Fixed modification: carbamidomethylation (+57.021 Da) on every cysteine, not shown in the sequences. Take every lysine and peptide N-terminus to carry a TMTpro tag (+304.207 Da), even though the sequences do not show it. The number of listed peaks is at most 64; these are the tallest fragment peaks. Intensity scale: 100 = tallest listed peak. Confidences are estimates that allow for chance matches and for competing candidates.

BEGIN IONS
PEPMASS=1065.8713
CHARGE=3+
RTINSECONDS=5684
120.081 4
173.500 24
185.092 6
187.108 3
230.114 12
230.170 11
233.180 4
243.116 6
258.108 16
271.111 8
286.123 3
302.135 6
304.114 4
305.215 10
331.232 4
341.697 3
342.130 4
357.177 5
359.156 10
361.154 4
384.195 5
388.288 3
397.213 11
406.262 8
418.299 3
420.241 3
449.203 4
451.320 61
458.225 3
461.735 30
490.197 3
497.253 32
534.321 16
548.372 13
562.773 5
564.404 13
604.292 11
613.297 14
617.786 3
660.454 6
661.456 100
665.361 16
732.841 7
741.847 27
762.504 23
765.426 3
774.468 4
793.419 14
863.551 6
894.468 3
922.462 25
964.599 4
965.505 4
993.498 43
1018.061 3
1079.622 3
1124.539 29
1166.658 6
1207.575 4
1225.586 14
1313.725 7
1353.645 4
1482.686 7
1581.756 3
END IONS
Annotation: y1 (451.32); y2 (564.40); y3 (661.46); y3++ (331.23); y4 (762.50); y5 (863.55); y6 (964.60); y7 (1079.62); y8 (1166.66); y9 (1313.73); b1 (406.26); b2 (534.32); b3 (665.36); b4 (793.42); b5 (922.46); b6 (993.50); b7 (1124.54); b8 (1225.59); b9 (1353.65); b10 (1482.69); b11 (1581.76); b8-H2O (1207.58); a4 (765.43); a5 (894.47); a6 (965.51); VS internal (187.11); TQ internal (230.11); QE internal (258.11); VSD internal (302.14); SDT internal (304.11); QEV internal (357.18); TQE internal (359.16); MTQ internal (361.15); SDVF internal (449.20); TQEV internal (458.23); MTQE internal (490.20); F immonium (120.08); whole tag (305.22)
Candidates:
- TQMQEAMTQEVSDVFSDTTTPIK - 0.99
Modified residues: only the fixed ones
Elemental formula: C124[13C]14H225N29[15N]4O48S2
Matched intensity: 67%
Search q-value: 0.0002
Protein: Vinculin (Vcl, P85972)
Protein positions: 585-607
Protein's organism: Rattus norvegicus

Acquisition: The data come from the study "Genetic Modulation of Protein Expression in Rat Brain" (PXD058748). Organism: Rattus norvegicus. Digestion enzyme: trypsin. MS/MS on Orbitrap Fusion, fragmentation by HCD.